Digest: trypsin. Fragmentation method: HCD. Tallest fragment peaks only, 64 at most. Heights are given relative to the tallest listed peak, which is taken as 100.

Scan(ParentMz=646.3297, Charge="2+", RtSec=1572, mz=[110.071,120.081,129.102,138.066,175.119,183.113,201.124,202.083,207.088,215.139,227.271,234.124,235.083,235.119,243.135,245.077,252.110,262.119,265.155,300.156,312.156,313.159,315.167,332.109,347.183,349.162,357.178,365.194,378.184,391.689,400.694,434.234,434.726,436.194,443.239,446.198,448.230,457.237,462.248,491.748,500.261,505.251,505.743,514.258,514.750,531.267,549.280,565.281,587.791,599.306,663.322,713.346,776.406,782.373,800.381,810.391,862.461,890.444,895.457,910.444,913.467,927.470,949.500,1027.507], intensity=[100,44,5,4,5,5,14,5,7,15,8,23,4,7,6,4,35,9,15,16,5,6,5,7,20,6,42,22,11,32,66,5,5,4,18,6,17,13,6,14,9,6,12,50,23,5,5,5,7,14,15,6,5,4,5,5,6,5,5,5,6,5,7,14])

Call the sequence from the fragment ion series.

The precursor has m/z 646.3297 and charge 2+, which gives a neutral mass of 1290.645 Da.

Stepping through the b ions from the N-terminus, beginning from a proton (1.007):
b2 252.110: +251.103 = a mass that would fit H + N
b3 365.194: +113.084 = L/I
b4 462.248: +97.054 = P
b5 599.306: +137.058 = H
b6 713.346: +114.040 = N
b7 800.381: +87.035 = S
b8 913.467: +113.086 = L/I
b9 1027.507: +114.040 = N
Going from the last b ion to the whole peptide (MH+ minus water): 246.13 = a mass that would fit F + V

Result: [gap 251.103]LPHNSLN[gap 246.13], incomplete where a mass is shown. L = Leu or Ile.

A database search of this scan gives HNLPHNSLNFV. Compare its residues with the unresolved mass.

251.103: HN, 251.102 by calculation
246.13: FV, 246.137 by calculation
The whole peptide comes to 1290.647 Da, against 1290.645 measured.

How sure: very strong, 99%
What each peak is: 110.071 -> imm. H, 120.081 -> imm. F, 183.113 -> SL-H2O internal, 201.124 -> SL internal, 202.083 -> NS internal, 234.124 -> NF-CO internal, 235.083 -> b2-NH3, 235.119 -> PH internal, 252.110 -> b2, 262.119 -> NF internal, 265.155 -> y2, 300.156 -> b5²⁺, 315.167 -> NSL internal, 347.183 -> b3-H2O, 349.162 -> PHN internal, 357.178 -> b6²⁺, 365.194 -> b3, 391.689 -> b7-H2O²⁺, 400.694 -> b7²⁺, 436.194 -> PHNS internal, 448.230 -> b8-H2O²⁺, 457.237 -> b8²⁺, 462.248 -> b4, 505.251 -> b9-H2O²⁺, 505.743 -> b9-NH3²⁺, 514.258 -> b9²⁺, 549.280 -> PHNSL internal, 587.791 -> b10²⁺, 599.306 -> b5, 663.322 -> PHNSLN internal, 713.346 -> b6, 782.373 -> b7-H2O, 800.381 -> b7, 895.457 -> b8-H2O, 910.444 -> y8-NH3, 913.467 -> b8, 927.470 -> y8, 1027.507 -> b9